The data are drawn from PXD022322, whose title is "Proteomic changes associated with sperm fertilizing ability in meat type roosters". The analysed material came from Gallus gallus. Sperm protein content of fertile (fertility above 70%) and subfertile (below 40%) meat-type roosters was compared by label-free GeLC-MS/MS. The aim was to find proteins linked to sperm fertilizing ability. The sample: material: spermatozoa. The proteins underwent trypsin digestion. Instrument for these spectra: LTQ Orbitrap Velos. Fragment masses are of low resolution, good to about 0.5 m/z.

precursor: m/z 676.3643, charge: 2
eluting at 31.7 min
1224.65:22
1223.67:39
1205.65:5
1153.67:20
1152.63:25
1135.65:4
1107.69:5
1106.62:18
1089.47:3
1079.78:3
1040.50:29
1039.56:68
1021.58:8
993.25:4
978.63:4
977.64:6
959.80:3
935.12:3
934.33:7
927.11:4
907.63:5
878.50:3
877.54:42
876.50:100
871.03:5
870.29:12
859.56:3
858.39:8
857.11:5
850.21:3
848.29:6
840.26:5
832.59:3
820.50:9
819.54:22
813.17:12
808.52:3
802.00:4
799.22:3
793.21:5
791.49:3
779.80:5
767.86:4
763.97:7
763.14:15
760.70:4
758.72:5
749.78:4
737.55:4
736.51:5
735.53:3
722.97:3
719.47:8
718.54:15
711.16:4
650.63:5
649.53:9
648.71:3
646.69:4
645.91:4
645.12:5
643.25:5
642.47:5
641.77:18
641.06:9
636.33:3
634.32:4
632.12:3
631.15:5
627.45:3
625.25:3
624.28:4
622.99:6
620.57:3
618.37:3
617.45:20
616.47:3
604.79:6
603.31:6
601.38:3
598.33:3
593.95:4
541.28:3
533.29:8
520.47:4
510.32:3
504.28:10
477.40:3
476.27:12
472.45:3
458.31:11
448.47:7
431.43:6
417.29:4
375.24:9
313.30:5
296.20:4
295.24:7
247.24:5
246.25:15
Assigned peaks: 246.25 -> y(2); 375.24 -> y(3); 504.28 -> y(4); 617.45 -> y(5); 718.54 -> y(6); 819.54 -> y(7); 876.50 -> y(8); 1039.56 -> y(9); 1152.63 -> y(10); 1223.67 -> y(11); 313.30 -> b(3); 476.27 -> b(4); 533.29 -> b(5); 634.32 -> b(6); 735.53 -> b(7); 977.64 -> b(9); 1106.62 -> b(10); 1021.58 -> y(9)-18; 1135.65 -> y(10)-17; 1205.65 -> y(11)-18; 295.24 -> b(3)-18; 458.31 -> b(4)-18; 616.47 -> b(6)-18; 477.40 -> b(4) 13C; 618.37 -> y(5) 13C; 719.47 -> y(6) 13C; 820.50 -> y(7) 13C; 877.54 -> y(8) 13C; 978.63 -> b(9) 13C; 1040.50 -> y(9) 13C; 1107.69 -> b(10) 13C; 1153.67 -> y(10) 13C; 1224.65 -> y(11) 13C
Possible identities:
1. KALYGTTLEEAR [0.99]
Elemental formula: C59H98N16O20; Monoisotopic mass: 1350.7143 Da; Mass error: -0.2 ppm; Bond coverage: 10 of 11; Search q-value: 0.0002; From protein: Membrane metalloendopeptidase like 1 (MMEL1, A0A8V0Z4I5); Species: Gallus gallus; Neutral mass: 1350.714 Da; Residues whose order the peaks leave open: A11-R12